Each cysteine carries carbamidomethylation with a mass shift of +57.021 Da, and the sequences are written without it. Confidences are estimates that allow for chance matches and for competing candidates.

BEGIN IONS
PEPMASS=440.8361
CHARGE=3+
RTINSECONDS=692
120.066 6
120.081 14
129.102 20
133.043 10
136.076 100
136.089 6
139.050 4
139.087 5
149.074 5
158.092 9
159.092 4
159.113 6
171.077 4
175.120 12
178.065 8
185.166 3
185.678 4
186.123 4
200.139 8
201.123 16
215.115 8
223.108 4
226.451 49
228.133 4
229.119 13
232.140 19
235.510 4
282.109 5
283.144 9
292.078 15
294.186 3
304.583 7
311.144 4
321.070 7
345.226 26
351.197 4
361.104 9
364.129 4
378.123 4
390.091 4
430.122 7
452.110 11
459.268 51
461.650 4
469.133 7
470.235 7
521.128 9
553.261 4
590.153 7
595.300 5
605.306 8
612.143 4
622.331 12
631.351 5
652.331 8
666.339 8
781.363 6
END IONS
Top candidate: MCCCSYNIGR (almost certain, 99%)
Mods: only the fixed ones | Calculated monoisotopic mass: 1319.4879 Da | Precursor mass error: -1.1 ppm | Share of listed intensity explained: 50% | Backbone bonds with an ion: 8 of 9 | Protein's organism: Homo sapiens
Fragment ions:
- Imm-C(cam), 133.043
- Imm-Y, 136.076
- y1-NH3+, 158.092
- y1+, 175.120
- int. NI-CO, 200.139
- y2-NH3+, 215.115
- int. NI, 228.133
- y2+, 232.140
- b2+, 292.078
- int. CC, 321.070
- y3+, 345.226
- b3+, 452.110
- y4+, 459.268
- y5-NH3+, 605.306
- b4+, 612.143
- y5+, 622.331

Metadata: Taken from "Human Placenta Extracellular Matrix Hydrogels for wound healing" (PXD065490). Taxon: Homo sapiens. Sample conditions: material: decellularized placental extracellular matrix. Protein digestion was performed with trypsin. Which instrument? Orbitrap Exploris 480.